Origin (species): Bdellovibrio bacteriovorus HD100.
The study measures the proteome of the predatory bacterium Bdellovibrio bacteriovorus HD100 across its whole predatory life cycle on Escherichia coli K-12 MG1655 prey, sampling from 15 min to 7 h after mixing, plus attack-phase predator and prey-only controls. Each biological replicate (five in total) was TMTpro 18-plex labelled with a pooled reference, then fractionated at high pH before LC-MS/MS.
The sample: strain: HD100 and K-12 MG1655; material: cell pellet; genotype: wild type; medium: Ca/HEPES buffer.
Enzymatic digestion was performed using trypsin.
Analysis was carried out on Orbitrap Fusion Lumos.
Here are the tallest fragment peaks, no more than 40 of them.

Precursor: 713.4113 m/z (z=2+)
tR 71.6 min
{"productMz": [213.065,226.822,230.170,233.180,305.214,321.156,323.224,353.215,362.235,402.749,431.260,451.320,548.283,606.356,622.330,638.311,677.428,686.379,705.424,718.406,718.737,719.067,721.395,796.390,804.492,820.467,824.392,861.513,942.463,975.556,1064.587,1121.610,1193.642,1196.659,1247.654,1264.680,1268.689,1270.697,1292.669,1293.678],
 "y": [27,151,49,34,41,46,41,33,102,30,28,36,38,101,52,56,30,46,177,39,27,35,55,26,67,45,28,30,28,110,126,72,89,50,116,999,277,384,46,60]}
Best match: [+304.2071]-GPFVVGNIYR, 99%
Modified residues: a TMTpro tag on the N-terminus
Theoretical neutral mass: 1424.8101 Da
Bond coverage: 6 of 9
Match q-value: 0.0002
Species: Bdellovibrio bacteriovorus
Precursor neutral mass: 1424.808 Da
Annotated peaks:
ion	m/z
intact tag	305.214
y2-17	321.156
b1	362.235
y4-17	548.283
b3	606.356
y5	622.330
a4	677.428
b4	705.424
y6	721.395
b5	804.492
y7	820.467
b6	861.513
b7	975.556
y9	1064.587